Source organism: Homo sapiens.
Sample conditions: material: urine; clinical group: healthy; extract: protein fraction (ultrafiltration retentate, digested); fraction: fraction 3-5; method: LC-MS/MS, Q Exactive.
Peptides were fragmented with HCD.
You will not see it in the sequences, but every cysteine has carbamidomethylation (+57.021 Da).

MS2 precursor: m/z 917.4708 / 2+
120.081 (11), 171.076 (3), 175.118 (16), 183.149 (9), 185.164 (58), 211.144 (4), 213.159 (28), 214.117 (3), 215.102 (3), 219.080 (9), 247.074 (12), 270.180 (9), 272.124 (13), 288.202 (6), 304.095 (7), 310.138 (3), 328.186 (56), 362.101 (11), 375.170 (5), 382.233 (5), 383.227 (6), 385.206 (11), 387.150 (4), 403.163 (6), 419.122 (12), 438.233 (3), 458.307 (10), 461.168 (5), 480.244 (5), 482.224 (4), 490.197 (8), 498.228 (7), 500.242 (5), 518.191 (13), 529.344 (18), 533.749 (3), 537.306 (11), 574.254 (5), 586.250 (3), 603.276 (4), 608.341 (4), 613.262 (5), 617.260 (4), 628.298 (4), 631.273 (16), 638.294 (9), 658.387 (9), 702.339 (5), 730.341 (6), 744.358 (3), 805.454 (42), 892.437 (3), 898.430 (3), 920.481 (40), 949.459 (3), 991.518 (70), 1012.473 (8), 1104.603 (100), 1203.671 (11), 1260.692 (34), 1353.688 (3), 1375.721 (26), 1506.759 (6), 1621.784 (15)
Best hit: LVDMDGVLADFEAGLLR
Confidence in the match: very high
Monoisotopic mass: 1832.9342 Da | Precursor error: -3.9 ppm | Intensity explained: 82% | Cleavages seen: 14 of 16 | Protein: 5'(3')-deoxyribonucleotidase, cytosolic type (NT5C, Q8TCD5) | Protein's organism: Homo sapiens
Assignments: 175.118 (y1); 288.202 (y2); 458.307 (y4); 529.344 (y5); 658.387 (y6); 805.454 (y7); 920.481 (y8); 991.518 (y9); 1104.603 (y10); 1203.671 (y11); 1260.692 (y12); 1375.721 (y13); 1506.759 (y14); 1621.784 (y15); 213.159 (b2); 328.186 (b3); 574.254 (b5); 631.273 (b6); 730.341 (b7); 613.262 (b6-H2O); 185.164 (a2); 603.276 (a6); 215.102 (int VD); 219.080 (int DM-CO); 247.074 (int DM); 270.180 (int GVL); 272.124 (int DGV); 304.095 (int MDG); 362.101 (int DMD); 385.206 (int DGVL); 403.163 (int MDGV); 419.122 (int DMDG); 461.168 (int VDMD); 120.081 (imm. F)